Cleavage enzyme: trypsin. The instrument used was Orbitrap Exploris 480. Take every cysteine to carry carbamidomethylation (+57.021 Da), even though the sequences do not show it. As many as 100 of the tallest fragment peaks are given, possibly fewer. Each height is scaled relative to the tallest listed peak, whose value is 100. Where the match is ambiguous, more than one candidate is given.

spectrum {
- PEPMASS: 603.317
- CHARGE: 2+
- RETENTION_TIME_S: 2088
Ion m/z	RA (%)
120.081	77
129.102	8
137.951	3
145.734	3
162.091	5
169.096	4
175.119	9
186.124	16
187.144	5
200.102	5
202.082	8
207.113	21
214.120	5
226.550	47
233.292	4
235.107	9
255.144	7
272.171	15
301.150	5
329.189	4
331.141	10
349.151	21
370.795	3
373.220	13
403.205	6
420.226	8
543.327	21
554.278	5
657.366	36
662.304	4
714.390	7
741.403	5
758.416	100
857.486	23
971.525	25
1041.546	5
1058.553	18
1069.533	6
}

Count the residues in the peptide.
Length: 11 residues.

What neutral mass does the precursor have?
1204.619 Da, obtained as 2 × (m/z − 1.00728).

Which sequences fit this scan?
1) FSNVTNGITPR [99%]

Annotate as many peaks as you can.
ion	m/z
F immonium	120.08
y1	175.12
internal NV-28	186.12
internal SN	202.08
a2	207.11
internal NV	214.12
b2	235.11
y2-17	255.14
y2	272.17
internal SNV	301.15
y6^2	329.19
b3-18	331.14
b3	349.15
y3	373.22
y5	543.33
y6	657.37
y7	758.42
y8	857.49
y9	971.53
y10-17	1041.55
y10	1058.55

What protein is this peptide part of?
Alpha-1,4 glucan phosphorylase (DAEQUDRAFT_717076, A0A165M194, Daedalea quercina), residues 507 to 517 (shared; other genes: 1).

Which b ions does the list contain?
b2 and b3.